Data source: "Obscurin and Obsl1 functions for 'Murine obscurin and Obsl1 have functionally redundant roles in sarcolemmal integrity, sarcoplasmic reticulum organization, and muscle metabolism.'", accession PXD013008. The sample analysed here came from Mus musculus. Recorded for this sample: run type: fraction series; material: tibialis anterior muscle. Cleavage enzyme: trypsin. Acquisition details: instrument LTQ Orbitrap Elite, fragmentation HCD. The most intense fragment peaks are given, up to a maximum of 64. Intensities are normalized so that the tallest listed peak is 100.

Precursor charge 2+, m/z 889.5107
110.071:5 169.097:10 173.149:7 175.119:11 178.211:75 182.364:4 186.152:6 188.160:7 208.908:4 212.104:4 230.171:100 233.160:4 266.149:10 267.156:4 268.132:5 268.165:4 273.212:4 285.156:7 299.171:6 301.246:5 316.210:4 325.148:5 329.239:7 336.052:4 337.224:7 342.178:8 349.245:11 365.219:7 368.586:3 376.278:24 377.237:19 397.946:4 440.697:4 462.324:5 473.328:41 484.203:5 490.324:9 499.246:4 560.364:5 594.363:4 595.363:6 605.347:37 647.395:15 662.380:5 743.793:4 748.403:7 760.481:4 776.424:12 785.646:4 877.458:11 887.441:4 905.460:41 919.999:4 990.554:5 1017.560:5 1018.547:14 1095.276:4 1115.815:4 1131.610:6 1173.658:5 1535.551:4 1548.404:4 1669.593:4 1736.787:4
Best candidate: [TMT6plex]-FLDGNEIISSPK[TMT6plex] (0.99)
Mods: a TMT 6/10/11-plex tag on the N-terminus and a TMT 6/10/11-plex tag on K12
Formula: C75[13C]8H134N16[15N]2O24
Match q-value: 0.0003
From protein: Titin (Ttn, A2ASS6)
Peak annotations:
376.278	y1
473.328	y2
560.364	y3
647.395	y4
760.481	y5
1173.658	y9
377.237	b1
490.324	b2
605.347	b3
662.380	b4
776.424	b5
905.460	b6
1018.547	b7
1131.610	b8
887.441	b6-H2O
349.245	a1
462.324	a2
990.554	a7
230.171	whole tag